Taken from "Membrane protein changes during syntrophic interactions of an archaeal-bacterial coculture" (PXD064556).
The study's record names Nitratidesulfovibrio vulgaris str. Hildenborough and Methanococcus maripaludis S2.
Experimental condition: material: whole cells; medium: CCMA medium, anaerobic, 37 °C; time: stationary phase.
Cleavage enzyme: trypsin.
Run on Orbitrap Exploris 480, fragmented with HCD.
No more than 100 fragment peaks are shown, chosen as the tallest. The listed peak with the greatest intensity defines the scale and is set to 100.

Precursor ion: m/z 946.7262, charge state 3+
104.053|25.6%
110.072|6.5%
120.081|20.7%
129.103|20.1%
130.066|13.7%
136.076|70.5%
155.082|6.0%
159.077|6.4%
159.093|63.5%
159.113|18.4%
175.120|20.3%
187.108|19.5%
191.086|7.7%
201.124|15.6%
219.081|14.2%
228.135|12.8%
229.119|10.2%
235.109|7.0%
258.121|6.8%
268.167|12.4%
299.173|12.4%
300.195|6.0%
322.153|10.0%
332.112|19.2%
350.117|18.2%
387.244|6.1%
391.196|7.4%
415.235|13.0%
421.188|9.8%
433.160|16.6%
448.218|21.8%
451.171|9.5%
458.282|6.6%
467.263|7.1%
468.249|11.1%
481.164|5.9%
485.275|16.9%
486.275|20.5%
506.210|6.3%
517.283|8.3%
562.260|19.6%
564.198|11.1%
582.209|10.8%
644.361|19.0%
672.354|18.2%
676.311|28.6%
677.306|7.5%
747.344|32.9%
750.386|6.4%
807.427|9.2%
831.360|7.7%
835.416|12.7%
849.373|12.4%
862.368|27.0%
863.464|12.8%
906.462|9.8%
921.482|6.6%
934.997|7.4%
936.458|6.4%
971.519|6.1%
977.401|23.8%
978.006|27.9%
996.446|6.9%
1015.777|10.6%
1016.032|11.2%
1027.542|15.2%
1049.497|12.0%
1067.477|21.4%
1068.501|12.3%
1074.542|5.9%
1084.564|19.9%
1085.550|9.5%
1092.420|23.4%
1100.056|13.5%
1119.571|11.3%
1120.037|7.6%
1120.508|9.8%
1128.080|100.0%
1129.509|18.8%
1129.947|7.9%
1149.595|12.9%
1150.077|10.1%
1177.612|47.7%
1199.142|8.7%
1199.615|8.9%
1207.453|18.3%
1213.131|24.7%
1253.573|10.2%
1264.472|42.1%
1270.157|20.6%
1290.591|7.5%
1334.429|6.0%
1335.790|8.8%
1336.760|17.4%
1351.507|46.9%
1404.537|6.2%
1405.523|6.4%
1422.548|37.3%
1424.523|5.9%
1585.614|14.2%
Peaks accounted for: Imm-M (104.05), Imm-F (120.08), Imm-Y (136.08), internal PG (155.08), internal AS (159.08), Imm-W (159.09), y1 (175.12), a2 (191.09), b2 (219.08), internal YA (235.11), internal PGL (268.17), b3-H2O (332.11), b3 (350.12), y3 (391.20), internal PGLF (415.24), internal AWY (421.19), y4 (448.22), internal SMMT (451.17), b4 (481.16), internal PGLFA (486.28), y5 (562.26), b5-H2O (564.20), b5 (582.21), internal PGLFAW (672.35), y6 (676.31), y7 (747.34), b8-H2O (831.36), b8 (849.37), y8 (862.37), y9 (977.40), b9 (996.45), b10 (1067.48), y10 (1092.42), y11 (1207.45), b11 (1253.57), y12 (1264.47), y13 (1351.51), y14-H2O (1404.54), y14-NH3 (1405.52), y14 (1422.55), y15 (1585.61)
Possible peptides:
- MSMMTPGLFAWYASGDDDDANNGSER, high, 99%
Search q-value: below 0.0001
Precursor neutral mass: 2837.157 Da
Order not fixed by the main ion series: M1-S2, P6-L8, S24-E25